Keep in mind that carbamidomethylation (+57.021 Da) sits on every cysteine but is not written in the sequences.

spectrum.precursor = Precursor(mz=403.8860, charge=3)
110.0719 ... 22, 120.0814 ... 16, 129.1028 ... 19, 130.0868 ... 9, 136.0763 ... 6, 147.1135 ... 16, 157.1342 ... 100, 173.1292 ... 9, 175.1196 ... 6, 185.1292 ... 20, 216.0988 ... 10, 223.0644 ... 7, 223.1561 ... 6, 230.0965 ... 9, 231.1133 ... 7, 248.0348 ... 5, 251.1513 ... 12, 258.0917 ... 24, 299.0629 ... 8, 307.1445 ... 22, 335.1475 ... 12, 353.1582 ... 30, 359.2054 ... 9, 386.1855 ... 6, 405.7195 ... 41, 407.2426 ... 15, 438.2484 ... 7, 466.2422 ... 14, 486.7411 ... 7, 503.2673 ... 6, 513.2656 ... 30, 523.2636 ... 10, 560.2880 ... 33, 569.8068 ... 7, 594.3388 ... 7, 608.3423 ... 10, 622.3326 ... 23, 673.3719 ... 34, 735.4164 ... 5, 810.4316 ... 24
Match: ALSQHLGVPCK
Certainty: almost certain
Modified residues: only the fixed ones; Formula: C52H88N16O15S; Theoretical neutral mass: 1208.6336 Da; Backbone bonds with an ion: 8 of 10; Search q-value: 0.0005; Order taken from the database: S3-Q4, V8-P9
Marked peaks: Imm-H 110.0719, y1-H2O 129.1028, y1-NH3 130.0868, y1 147.1135, a2 157.1342, b2 185.1292, internal SQ 216.0988, internal HL-CO 223.1561, internal PC-CO 230.0965, internal HL 251.1513, internal PC 258.0917, y2 307.1445, internal SQH-H2O 335.1475, internal SQH 353.1582, y3-H2O 386.1855, y7++ 405.7195, internal HLGV 407.2426, internal LSQH 466.2422, y4 503.2673, y9++ 513.2656, b10-H2O++ 523.2636, y5 560.2880, y10++ 569.8068, y6 673.3719, y7 810.4316

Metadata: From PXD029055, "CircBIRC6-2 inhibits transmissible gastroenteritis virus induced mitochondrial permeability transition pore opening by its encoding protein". Sample: Sus scrofa domesticus. Sample conditions: strain: IPEC-J2; material: cells; genotype: overexpression of Flag-BIRC6-236aa; treatment: TGEV infection; dose: 1 MOI; time: 12 h after infection; extract: anti-Flag immunoprecipitate. For digestion, trypsin was used. The instrument was Orbitrap Fusion Lumos, and the fragmentation method was HCD.